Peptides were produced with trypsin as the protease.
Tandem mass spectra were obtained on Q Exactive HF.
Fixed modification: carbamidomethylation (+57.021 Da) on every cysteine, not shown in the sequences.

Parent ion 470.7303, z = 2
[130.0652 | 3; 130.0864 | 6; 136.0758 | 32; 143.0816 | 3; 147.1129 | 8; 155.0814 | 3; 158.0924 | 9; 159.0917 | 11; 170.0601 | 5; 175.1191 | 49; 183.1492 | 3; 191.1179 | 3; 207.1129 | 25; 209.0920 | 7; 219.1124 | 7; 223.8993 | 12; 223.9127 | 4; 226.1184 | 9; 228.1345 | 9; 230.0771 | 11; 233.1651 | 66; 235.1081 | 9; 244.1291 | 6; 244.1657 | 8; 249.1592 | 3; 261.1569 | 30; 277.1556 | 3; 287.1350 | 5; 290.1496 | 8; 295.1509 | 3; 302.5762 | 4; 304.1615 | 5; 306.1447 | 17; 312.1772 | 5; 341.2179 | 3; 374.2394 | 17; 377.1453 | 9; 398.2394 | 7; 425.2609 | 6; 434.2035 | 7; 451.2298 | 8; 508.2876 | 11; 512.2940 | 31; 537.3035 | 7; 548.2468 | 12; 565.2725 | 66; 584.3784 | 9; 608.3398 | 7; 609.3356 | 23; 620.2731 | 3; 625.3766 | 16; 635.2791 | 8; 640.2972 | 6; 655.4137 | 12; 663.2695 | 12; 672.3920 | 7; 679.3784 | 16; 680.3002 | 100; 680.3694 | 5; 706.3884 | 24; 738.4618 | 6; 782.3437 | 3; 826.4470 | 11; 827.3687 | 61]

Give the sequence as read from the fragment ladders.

A precursor at m/z 470.7303 with charge 2+ means a neutral mass of 939.446 Da.

We read the y series from the C-terminus, starting from water plus a proton (19.018):
y1 175.1191: +156.1013 = R
y2 304.1615: +129.0424 = E
y3 451.2298: +147.0683 = F
y4 565.2725: +114.0427 = N
y5 680.3002: +115.0277 = D
y6 827.3687: +147.0685 = F
Subtracting the last y ion from MH+: 113.08 = L/I

This spectrum was matched to LFDNFER, which has a computed mass of 939.445 Da. Telling L from I takes more than these masses.

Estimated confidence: 99%
Matched peaks:
- 175.12: y1
- 304.16: y2
- 451.23: y3
- 565.27: y4
- 680.30: y5
- 827.37: y6
- 261.16: b2
- 158.09: y1-NH3
- 287.14: y2-NH3
- 434.20: y3-NH3
- 548.25: y4-NH3
- 663.27: y5-NH3
- 620.27: b5-NH3
- 233.17: a2
- 230.08: int(DN)
- 377.15: int(FDN)